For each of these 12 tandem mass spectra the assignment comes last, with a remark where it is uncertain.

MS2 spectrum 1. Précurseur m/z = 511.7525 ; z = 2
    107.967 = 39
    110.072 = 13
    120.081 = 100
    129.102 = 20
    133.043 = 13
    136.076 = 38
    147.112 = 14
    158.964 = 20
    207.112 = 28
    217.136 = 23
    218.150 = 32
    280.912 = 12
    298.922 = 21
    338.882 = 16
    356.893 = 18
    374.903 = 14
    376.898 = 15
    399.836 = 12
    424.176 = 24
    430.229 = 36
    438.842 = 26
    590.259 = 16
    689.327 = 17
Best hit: FSVVC(cam)PDAK
Assignment confidence: secure
Mods: carbamidomethylation on C5
Chemical formula: C45H71N11O14S
Calculated mass: 1021.4903 Da
Mass error: +0.2 ppm
Species: Rattus norvegicus
Interpreted peaks:
120.081,imm F
129.102,y1-H2O
133.043,imm C(cam)
147.112,y1
207.112,a2
218.150,y2
430.229,y4
590.259,y5
689.327,y6

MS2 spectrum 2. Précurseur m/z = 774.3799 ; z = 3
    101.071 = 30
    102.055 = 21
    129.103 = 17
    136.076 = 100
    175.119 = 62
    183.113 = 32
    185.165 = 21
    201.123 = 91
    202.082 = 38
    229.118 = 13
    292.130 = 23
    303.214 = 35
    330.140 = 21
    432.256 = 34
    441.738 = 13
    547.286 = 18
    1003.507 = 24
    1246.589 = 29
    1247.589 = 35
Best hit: EVSNQIAGYLNEEDVLDQ(deam)KR
Assignment confidence: probable
Mods: deamidation on Q18
Chemical formula: C98H157N27O38
Calculated mass: 2320.1183 Da
Mass error: -0.2 ppm
Species: Rattus norvegicus
Interpreted peaks:
101.071,imm Q
102.055,a1
136.076,imm Y
175.119,y1
201.123,a2
202.082,SN internal
229.118,b2
292.130,AGY internal
303.214,y2
330.140,SNQ internal
432.256,y3
547.286,y4
1003.507,y8
1246.589,y10
1247.589,y10 isotope

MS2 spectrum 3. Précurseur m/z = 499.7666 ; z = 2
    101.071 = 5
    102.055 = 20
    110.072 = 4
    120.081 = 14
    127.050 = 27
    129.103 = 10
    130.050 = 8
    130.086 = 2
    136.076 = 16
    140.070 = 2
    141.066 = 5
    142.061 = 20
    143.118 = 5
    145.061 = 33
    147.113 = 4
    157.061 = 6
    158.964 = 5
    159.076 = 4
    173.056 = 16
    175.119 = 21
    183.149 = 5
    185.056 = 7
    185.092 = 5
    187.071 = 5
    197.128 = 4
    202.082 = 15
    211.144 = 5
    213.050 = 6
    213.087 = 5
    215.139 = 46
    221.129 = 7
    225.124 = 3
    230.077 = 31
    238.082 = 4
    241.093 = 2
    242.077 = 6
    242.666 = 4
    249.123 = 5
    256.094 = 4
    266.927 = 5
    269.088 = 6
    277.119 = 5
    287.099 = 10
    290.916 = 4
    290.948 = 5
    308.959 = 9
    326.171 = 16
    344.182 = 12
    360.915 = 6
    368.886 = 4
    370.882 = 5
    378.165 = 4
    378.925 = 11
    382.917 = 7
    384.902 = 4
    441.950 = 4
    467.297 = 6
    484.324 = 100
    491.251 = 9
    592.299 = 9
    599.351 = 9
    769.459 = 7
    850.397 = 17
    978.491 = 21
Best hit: (cam)-DGGIDPLVR
Assignment confidence: favoured
Other contenders: D(cam)GGIDPLVR - outside chance
The fragments leave the site open.
Species: Rattus norvegicus
Interpreted peaks (top candidate):
145.061,a1
173.056,b1
175.119,y1
202.082,a2
230.077,b2
242.666,y4^2
269.088,b3-H2O
287.099,b3
326.171,IDP internal
467.297,y4-NH3
484.324,y4
491.251,parent-NH3^2
599.351,y5
769.459,y7

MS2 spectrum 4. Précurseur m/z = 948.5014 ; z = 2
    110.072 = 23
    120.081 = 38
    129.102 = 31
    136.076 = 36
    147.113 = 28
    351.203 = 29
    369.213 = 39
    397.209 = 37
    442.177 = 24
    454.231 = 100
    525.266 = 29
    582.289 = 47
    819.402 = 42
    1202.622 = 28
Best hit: unassigned

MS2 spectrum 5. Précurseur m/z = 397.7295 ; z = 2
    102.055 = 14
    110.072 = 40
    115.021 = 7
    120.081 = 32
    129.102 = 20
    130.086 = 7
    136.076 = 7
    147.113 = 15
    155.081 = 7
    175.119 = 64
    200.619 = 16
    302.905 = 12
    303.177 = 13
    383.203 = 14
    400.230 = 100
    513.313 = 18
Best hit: TPPVPQR
Assignment confidence: probable
Mods: none
Chemical formula: C35H59N11O10
Calculated mass: 793.4446 Da
Mass error: -0.2 ppm
Species: Rattus norvegicus
Interpreted peaks:
175.119,y1
303.177,y2
383.203,y3-NH3
400.230,y3

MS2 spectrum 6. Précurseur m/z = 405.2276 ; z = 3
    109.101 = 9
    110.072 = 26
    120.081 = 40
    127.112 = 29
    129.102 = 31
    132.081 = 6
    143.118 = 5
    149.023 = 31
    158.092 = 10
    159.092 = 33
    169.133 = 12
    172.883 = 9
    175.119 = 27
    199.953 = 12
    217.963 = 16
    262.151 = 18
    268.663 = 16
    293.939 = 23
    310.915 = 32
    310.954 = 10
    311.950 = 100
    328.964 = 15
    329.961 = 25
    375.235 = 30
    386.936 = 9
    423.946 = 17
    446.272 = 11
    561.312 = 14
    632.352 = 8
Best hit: QEKPVAWLSR
Assignment confidence: secure
Mods: none
Chemical formula: C55H88N16O15
Calculated mass: 1212.6615 Da
Mass error: -0.4 ppm
Interpreted peaks:
158.092,y1-NH3
159.092,imm W
175.119,y1
262.151,y2
375.235,y3
561.312,y4
632.352,y5

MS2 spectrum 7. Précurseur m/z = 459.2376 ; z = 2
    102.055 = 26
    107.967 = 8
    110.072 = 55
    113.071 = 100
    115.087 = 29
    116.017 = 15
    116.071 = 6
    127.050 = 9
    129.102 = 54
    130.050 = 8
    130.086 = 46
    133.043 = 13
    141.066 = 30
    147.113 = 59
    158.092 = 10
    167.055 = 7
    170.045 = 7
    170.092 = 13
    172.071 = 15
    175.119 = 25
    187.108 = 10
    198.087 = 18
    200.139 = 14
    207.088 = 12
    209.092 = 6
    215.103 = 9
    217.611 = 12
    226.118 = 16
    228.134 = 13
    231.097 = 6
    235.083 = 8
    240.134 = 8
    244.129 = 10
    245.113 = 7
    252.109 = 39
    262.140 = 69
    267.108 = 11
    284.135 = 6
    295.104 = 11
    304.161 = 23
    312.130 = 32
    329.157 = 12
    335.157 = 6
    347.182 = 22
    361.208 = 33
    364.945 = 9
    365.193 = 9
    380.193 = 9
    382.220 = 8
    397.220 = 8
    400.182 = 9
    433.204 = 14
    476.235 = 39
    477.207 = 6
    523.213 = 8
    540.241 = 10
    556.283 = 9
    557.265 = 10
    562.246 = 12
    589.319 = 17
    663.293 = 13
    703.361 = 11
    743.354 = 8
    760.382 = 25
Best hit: R(cit)GNLDVDK
Assignment confidence: probable
Mods: citrullination on R1
Chemical formula: C37H64N12O15
Calculated mass: 916.4614 Da
Mass error: -0.8 ppm
Interpreted peaks:
129.102,y1-H2O
130.086,y1-NH3
147.113,y1
198.087,b2-NH3
244.129,y2-H2O
245.113,y2-NH3
262.140,y2
312.130,b3-NH3
329.157,b3
361.208,y3
400.182,GNLD internal
476.235,y4
540.241,b5-NH3
557.265,b5
589.319,y5
703.361,y6
743.354,y7-NH3
760.382,y7

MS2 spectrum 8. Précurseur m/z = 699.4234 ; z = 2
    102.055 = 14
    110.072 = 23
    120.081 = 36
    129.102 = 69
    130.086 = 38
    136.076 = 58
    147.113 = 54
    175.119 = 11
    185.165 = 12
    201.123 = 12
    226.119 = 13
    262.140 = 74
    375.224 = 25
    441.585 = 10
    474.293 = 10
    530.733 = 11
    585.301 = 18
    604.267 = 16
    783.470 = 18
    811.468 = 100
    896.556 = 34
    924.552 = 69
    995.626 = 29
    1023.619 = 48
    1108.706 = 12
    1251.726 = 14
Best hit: (cam)-RLEEILIVIDK
Assignment confidence: uncertain
Other contenders: RLEE(cam)ILIVIDK - outside chance; RLE(cam)EILIVIDK - outside chance
The fragments leave the site open.
Interpreted peaks (top candidate):
102.055,imm E
129.102,y1-H2O
130.086,y1-NH3
147.113,y1
262.140,y2
375.224,y3
474.293,y4
585.301,b4
783.470,a6
811.468,b6
896.556,a7
924.552,b7
995.626,a8
1023.619,b8
1251.726,b10

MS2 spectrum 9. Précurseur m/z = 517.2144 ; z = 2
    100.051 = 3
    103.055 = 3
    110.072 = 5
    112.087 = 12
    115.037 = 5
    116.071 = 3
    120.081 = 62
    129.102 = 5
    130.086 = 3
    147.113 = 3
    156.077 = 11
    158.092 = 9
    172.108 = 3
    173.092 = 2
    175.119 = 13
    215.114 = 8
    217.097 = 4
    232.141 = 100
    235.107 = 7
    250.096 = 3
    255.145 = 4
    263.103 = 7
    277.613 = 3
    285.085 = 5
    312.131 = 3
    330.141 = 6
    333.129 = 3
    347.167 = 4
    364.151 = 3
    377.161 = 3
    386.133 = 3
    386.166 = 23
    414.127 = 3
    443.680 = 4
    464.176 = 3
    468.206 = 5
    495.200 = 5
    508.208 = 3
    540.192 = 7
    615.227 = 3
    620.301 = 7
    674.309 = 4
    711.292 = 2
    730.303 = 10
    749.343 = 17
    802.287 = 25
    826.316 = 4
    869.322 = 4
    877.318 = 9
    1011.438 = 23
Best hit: FDETTADGR with a sodium ion in place of a proton (+21.982 Da) (unlocalised)
Assignment confidence: probable
Species: Rattus norvegicus
Interpreted peaks:
112.087,imm R-NH3
120.081,imm F
158.092,y1-NH3
173.092,TA internal
175.119,y1
215.114,y2-NH3
232.141,y2
285.085,b2
330.141,y3-NH3
347.167,y3
386.133,a3
414.127,b3
443.680,y8^2
508.208,parent-H2O^2
620.301,y6
749.343,y7
802.287,b7
869.322,y8-NH3

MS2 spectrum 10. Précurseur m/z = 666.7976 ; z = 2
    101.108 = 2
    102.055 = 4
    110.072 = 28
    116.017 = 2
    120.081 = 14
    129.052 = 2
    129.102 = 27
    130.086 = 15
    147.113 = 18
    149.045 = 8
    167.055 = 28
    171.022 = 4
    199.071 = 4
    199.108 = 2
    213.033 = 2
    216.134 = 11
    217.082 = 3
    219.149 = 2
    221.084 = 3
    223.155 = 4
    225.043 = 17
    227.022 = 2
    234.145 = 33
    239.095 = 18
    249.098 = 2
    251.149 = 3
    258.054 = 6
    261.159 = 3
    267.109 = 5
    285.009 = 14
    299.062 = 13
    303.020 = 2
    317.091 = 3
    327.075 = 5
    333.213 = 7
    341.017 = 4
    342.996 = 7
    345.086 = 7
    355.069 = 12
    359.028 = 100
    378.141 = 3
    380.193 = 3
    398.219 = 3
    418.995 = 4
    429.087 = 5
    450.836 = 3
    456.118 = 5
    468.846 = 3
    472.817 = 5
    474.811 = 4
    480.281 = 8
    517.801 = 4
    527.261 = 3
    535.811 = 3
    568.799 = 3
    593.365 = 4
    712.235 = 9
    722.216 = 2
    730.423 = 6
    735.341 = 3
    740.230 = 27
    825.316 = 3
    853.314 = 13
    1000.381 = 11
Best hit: C(cam)N(-nh3)SEEHIFVSK
Assignment confidence: favoured
Interpreted peaks:
101.108,imm K
102.055,imm E
110.072,imm H
120.081,imm F
129.102,y1-H2O
130.086,y1-NH3
147.113,y1
216.134,y2-H2O
234.145,y2
258.054,b2
317.091,a3
327.075,b3-H2O
333.213,y3
345.086,b3
380.193,EHI internal
398.219,HIF internal
456.118,b4-H2O
480.281,y4
527.261,EHIF internal
593.365,y5
712.235,a6
722.216,b6-H2O
730.423,y6
740.230,b6
825.316,a7
853.314,b7
1000.381,b8

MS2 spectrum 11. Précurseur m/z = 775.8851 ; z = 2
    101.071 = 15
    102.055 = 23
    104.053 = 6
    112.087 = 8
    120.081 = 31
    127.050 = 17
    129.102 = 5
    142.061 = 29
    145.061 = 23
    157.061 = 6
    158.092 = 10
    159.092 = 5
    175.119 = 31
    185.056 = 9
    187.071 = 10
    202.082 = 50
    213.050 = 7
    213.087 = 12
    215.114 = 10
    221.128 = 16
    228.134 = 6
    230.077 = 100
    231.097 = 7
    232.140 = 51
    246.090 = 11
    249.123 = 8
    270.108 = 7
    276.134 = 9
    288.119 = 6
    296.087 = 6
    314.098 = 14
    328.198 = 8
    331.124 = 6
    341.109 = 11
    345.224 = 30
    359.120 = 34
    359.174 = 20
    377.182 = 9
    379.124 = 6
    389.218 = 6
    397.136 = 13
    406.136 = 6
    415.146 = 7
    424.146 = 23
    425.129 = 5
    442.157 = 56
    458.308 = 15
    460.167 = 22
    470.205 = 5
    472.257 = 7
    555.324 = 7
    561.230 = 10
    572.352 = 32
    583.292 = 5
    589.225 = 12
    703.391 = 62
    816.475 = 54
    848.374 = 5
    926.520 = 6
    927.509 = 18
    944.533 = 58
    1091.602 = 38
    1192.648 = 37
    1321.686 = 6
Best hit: (cam)-DGETFQLMNLLGR
Assignment confidence: favoured
Interpreted peaks:
101.071,imm Q
102.055,imm E
104.053,imm M
112.087,imm R-NH3
120.081,imm F
145.061,a1
158.092,y1-NH3
175.119,y1
187.071,GE internal
202.082,a2
213.087,ET-H2O internal
215.114,y2-NH3
221.128,TF-CO internal
228.134,NL internal
230.077,b2
231.097,ET internal
232.140,y2
246.090,MN internal
249.123,TF internal
270.108,GET-H2O internal
276.134,FQ internal
288.119,GET internal
328.198,y3-NH3
331.124,a3
341.109,b3-H2O
345.224,y3
359.120,b3
359.174,LMN internal
377.182,TFQ internal
389.218,FQL internal
442.157,b4-H2O
458.308,y4
460.167,b4
472.257,LMNL internal
555.324,y5-NH3
572.352,y5
589.225,b5-H2O
703.391,y6
816.475,y7
848.374,b7
927.509,y8-NH3
944.533,y8
1091.602,y9
1192.648,y10
1321.686,y11

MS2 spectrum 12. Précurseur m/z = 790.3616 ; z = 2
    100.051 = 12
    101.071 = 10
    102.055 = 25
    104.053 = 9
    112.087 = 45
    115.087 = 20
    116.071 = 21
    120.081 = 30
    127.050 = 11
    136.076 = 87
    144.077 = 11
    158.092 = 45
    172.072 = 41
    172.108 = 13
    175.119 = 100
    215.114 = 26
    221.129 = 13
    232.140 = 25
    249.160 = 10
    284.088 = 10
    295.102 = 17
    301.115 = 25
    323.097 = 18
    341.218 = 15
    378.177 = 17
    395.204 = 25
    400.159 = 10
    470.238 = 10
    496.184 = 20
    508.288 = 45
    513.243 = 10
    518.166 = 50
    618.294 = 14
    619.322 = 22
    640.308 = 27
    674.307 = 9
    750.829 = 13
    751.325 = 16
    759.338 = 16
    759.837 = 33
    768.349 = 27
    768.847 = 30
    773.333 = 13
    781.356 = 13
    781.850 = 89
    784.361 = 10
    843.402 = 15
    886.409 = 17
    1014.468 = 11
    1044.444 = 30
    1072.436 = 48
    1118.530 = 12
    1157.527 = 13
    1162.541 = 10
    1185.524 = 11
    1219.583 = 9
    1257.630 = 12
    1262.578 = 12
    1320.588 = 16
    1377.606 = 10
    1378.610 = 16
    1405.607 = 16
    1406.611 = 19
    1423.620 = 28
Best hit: NGETFQLMELYGR, carrying a sodium ion in place of a proton (+21.982 Da) at an undetermined site
Assignment confidence: probable
Interpreted peaks:
101.071,imm Q
102.055,imm E
104.053,imm M
112.087,imm R-NH3
120.081,imm F
136.076,imm Y
144.077,a2
158.092,y1-NH3
172.072,b2
175.119,y1
215.114,y2-NH3
232.140,y2
284.088,b3-NH3
301.115,b3
378.177,y3-NH3
395.204,y3
508.288,y4
640.308,y10^2
781.356,parent-H2O^2
781.850,parent-NH3^2
886.409,y7-NH3
1014.468,y8-NH3
1044.444,a9
1072.436,b9
1157.527,a10
1185.524,b10
1262.578,y10-NH3
1377.606,a12
1378.610,a12 isotope
1405.607,b12
1406.611,b12 isotope

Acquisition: The sample was prepared from Rattus norvegicus. The enzyme used for digestion was trypsin.